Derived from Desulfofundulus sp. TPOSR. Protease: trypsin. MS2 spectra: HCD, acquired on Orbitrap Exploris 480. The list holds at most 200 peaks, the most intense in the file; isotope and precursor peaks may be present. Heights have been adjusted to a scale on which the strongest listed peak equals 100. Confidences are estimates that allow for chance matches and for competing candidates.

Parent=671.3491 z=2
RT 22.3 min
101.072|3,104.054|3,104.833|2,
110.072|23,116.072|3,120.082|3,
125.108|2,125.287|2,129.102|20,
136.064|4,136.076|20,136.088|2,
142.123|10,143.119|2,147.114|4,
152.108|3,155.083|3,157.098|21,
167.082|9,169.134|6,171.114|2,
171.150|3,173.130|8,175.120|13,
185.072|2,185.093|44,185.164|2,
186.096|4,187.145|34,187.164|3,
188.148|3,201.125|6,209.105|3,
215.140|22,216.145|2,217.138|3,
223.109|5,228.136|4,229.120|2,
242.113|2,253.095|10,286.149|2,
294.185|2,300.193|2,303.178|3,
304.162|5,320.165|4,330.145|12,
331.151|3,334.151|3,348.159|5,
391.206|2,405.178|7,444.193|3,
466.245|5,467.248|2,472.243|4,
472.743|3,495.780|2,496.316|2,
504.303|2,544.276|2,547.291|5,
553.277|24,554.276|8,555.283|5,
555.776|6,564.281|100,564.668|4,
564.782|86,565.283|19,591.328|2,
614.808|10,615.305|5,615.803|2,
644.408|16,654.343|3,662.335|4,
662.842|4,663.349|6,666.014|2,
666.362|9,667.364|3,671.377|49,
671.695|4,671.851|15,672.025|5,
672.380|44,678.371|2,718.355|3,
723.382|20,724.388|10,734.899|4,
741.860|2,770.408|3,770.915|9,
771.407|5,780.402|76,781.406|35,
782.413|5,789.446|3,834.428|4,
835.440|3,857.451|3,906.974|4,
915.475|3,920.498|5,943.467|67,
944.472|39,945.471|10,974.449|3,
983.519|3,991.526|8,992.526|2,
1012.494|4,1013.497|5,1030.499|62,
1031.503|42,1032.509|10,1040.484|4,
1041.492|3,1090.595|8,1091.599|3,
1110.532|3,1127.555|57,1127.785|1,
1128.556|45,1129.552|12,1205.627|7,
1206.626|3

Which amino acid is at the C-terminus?
Arginine [R].

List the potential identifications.
#1 LTPSYGGISYQR (99%)

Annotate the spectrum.
- 564.281: y10^2
- 564.782: y10^2+i
- 780.402: y7
- 943.467: y8
- 1030.499: y9
- 1127.555: y10
- 1128.556: y10+i
- 185.093: PS internal
- 1031.503: y9+i
- 944.472: y8+i
- 781.406: y7+i
- 187.145: a2
- 553.277: y4
- 215.140: b2
- 157.098: PS-CO internal
- 723.382: y6
- 136.076: immonium Y
- 565.283: y10^2+2i
- 175.120: y1
- 330.145: PSY-H2O internal
- 1129.552: y10+2i
- 1032.509: y9+2i
- 724.388: y6+i
- 945.471: y8+2i
- 614.808: y11^2
- 167.082: PS-H2O internal
- 666.362: y5
- 173.130: IS-CO internal
- 554.276: y4+i
- 405.178: PSYG internal
- 663.349: precursor-NH3^2+i
- 201.125: IS internal
- 1013.497: y9-H2O+i
- 771.407: b8-H2O
- 615.305: y11^2+i
- 466.245: y3
- 555.283: y4+2i
- 348.159: PSY internal
- 782.413: y7+2i
- 662.842: precursor-NH3^2
- 1012.494: y9-H2O
- 186.096: PS internal+i
- 228.136: GGI internal
- 472.243: y8^2
- 662.335: precursor-H2O^2
- 303.178: y2
- 101.072: immonium Q
- 188.148: a2+i
- 667.364: y5+i
- 472.743: y8^2+i
- 1110.532: y10-NH3
- 331.151: PSY-H2O internal+i
- 467.248: y3+i
- 294.185: b3-H2O
- 143.119: GI-CO internal
- 286.149: y2-NH3
- 216.145: b2+i
- 171.114: GI internal
- 615.803: y11^2+2i
- 544.276: b5-H2O

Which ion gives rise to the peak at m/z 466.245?
The ion y3 accounts for m/z 466.245: the last 3 residues (YQR), charge 1+.

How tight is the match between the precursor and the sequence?
The theoretical value, m/z 671.3435, yields a relative error of +8.3 ppm.

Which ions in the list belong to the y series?
y1, y2, y3, y4, y5, y6, y7, y8, y9, y10 and y11.

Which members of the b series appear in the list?
b2.